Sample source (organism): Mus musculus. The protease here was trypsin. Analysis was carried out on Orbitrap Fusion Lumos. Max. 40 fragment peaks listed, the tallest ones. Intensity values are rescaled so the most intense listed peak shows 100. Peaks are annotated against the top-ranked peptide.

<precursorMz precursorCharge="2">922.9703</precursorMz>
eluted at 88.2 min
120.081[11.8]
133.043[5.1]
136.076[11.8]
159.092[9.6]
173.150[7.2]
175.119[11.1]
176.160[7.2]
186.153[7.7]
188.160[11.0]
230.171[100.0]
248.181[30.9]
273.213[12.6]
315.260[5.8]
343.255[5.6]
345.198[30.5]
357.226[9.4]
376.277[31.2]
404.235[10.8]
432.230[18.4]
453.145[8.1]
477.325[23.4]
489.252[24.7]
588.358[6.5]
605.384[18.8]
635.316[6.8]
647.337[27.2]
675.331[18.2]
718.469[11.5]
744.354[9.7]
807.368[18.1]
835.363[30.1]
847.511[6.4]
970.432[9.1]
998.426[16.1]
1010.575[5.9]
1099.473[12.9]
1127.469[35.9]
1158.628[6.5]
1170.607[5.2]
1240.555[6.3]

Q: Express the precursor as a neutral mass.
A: 1843.926 Da = 2 × (m/z − 1.00728).

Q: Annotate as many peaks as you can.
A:
* 376.277 = y1 +K[+229.1629]
* 477.325 = y2 +T
* 605.384 = y3 +Q
* 718.469 = y4 +I
* 847.511 = y5 +E
* 1010.575 = y6 +Y
* 1170.607 = y7 +C[+57.0215]
* 345.198 = b1 +[+229.1629]-D
* 432.230 = b2 +S
* 489.252 = b3 +G
* 675.331 = b4 +W
* 835.363 = b5 +C[+57.0215]
* 998.426 = b6 +Y
* 1127.469 = b7 +E
* 1240.555 = b8 +I
* 588.358 = y3-NH3
* 404.235 = a2
* 647.337 = a4
* 807.368 = a5
* 970.432 = a6
* 1099.473 = a7
* 453.145 = int(C[+57.0215]YE)
* 133.043 = immonium C(cam)
* 136.076 = immonium Y
* 159.092 = immonium W
* 230.171 = cleaved tag

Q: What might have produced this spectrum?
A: [+229.1629]-DSGWC[+57.0215]YEIQTK[+229.1629], probability 99%

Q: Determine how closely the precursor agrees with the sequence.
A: The calculated value is m/z 922.9663, and the resulting error is +4.3 ppm.

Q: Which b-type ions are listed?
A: b1, b2, b3, b4, b5, b6, b7 and b8.